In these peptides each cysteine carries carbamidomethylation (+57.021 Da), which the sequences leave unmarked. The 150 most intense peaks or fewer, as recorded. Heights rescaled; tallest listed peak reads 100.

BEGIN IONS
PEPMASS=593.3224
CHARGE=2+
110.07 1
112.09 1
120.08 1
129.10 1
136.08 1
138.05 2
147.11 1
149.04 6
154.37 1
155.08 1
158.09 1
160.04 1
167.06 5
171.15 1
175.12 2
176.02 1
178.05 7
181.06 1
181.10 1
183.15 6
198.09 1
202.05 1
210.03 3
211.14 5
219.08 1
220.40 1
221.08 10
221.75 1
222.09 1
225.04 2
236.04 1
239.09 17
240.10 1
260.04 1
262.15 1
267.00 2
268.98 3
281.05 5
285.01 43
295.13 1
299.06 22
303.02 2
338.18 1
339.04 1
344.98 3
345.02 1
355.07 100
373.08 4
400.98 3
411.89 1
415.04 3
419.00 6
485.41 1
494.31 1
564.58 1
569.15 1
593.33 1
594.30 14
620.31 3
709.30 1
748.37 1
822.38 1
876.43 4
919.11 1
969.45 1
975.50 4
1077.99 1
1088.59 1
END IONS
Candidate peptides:
#1 PLVGAQPYQGR (0.60)
Precursor neutral mass: 1184.630 Da
Fragment matches:
y1	175.12
y5	620.31
y6	748.37
y8	876.43
y9	975.50
y10	1088.59
b2	211.14
y1-NH3	158.09
a2	183.15
R-NH3 immonium	112.09
Y immonium	136.08

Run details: The sample was digested using trypsin. The instrument in this experiment was Orbitrap Fusion. Fragment m/z values are singly charged equivalents where a charge could be assigned, and as recorded otherwise.